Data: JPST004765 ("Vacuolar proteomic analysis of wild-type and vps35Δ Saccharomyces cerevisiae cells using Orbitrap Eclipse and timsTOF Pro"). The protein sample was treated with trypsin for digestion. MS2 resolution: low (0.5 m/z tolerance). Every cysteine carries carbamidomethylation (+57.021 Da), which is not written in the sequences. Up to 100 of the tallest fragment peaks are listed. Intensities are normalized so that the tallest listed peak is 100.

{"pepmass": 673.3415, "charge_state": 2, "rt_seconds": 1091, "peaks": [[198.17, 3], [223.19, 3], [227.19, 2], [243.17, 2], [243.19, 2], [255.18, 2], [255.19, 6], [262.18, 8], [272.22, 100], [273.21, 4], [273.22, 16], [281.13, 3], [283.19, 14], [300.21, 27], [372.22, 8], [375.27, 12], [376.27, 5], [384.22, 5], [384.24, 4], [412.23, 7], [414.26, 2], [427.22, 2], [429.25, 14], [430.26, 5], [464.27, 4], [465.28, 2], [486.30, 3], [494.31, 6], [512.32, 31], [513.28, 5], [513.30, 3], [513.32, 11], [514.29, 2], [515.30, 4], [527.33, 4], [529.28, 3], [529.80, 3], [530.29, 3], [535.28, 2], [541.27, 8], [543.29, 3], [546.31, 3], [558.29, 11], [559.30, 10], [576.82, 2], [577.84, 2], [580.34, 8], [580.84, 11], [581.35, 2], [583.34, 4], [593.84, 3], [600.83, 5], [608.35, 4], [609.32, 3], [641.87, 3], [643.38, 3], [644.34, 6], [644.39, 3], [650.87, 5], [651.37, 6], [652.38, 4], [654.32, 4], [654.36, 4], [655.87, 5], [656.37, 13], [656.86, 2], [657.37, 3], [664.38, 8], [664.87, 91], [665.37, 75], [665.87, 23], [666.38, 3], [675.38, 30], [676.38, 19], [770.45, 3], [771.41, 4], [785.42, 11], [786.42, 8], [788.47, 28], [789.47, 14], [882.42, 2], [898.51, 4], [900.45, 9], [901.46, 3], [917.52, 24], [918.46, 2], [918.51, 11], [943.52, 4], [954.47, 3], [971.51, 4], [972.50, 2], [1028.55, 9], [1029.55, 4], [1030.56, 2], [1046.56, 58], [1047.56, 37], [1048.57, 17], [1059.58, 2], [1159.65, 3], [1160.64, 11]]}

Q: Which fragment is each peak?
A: y2 262.18 | y3 375.27 | y4 512.32 | y5 675.38 | y6 788.47 | y7 917.52 | y8 1046.56 | y9 1159.65 | y9^2+ 580.34 | b2 300.21 | b3 429.25 | b4 558.29 | b7 971.51 | y4-18 494.31 | y6-18 770.45 | y6-17 771.41 | y7-17 900.45 | y8-18 1028.55 | b2-17 283.19 | a2 272.22 | a5 643.38 | a7 943.52 | parent-18^2+ 664.38 | b3 iso1 430.26 | y4 iso1 513.28 | y6 iso1 789.47 | y7-17 iso1 901.46 | y7 iso1 918.46 | b7 iso1 972.50 | y8 iso1 1047.56

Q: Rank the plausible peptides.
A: WIEELYHLDK
Posterior probability: 0.99